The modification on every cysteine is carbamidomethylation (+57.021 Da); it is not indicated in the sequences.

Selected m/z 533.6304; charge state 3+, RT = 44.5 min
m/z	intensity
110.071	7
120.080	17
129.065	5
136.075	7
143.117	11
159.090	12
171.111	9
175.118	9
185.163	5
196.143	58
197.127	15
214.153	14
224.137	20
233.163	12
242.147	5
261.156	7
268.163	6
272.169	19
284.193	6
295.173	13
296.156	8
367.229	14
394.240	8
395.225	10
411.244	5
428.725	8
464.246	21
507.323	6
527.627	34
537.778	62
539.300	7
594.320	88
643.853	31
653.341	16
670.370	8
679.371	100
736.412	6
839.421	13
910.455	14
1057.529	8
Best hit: QLAVLFAWNQRPR
Match confidence: secure
Modified residues: none | Calculated monoisotopic mass: 1597.8841 Da | Mass error: -9.2 ppm | Cleavages seen: 9 of 12 | Protein match: Cullin-5 (CUL5, Q93034)
Peak identities: 175.12 y1+, 272.17 y2+, 670.37 y5+, 428.73 y6++, 464.25 y7++, 537.78 y8++, 594.32 y9++, 643.85 y10++, 679.37 y11++, 242.15 b2+, 411.24 y3-NH3+, 539.30 y4-NH3+, 653.34 y5-NH3+, 839.42 y6-NH3+, 910.46 y7-NH3+, 1057.53 y8-NH3+, 224.14 b2-H2O+, 295.17 b3-H2O+, 296.16 b3-NH3+, 394.24 b4-H2O+, 395.23 b4-NH3+, 507.32 b5-H2O+, 214.15 a2+, 527.63 parent-H2O+++, 143.12 int AV-CO, 171.11 int AV, 233.16 int LF-CO, 261.16 int LF, 284.19 int LAV, 120.08 imm(F), 159.09 imm(W)

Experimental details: Species: Homo sapiens. How were the ions fragmented? By HCD.